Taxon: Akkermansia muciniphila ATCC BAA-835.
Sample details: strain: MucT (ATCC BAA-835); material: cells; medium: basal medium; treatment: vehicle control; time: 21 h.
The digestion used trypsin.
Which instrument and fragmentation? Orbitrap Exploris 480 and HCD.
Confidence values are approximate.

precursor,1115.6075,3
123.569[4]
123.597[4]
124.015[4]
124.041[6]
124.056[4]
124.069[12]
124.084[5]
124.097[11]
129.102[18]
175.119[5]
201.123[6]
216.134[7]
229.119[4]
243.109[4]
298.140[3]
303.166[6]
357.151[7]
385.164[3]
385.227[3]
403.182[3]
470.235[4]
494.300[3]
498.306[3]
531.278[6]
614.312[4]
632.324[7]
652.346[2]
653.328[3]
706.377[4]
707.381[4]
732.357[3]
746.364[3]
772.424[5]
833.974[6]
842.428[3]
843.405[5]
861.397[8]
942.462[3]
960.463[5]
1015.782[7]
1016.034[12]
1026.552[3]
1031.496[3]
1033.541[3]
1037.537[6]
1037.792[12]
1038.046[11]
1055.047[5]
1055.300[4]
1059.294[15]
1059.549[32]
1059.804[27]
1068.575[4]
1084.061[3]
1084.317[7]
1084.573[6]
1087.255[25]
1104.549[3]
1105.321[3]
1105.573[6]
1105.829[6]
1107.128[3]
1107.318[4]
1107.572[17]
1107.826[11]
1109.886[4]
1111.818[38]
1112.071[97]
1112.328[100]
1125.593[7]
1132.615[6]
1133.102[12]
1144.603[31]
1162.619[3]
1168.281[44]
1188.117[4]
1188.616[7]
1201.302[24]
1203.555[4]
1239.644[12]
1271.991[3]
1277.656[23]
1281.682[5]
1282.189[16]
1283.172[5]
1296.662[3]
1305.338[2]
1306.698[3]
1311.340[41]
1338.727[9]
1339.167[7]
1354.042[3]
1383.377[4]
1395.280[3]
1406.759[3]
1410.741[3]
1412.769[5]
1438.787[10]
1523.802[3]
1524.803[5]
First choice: NGANISLLGIQPDGSSIEWNKFIWKGLKMK (confidence 60%)
Neutral mass: 3343.801 Da
Fragment annotation: y17++ = 1026.552, y18++ = 1084.061, y22++ = 1281.682, b3+ = 243.109, b4+ = 357.151, b5+ = 470.235, y1-H2O+ = 129.102, y20-NH3++ = 1188.117, b7-H2O+ = 652.346, b7-NH3+ = 653.328, y20-NH3++ 13C = 1188.616, y22++ 13C = 1282.189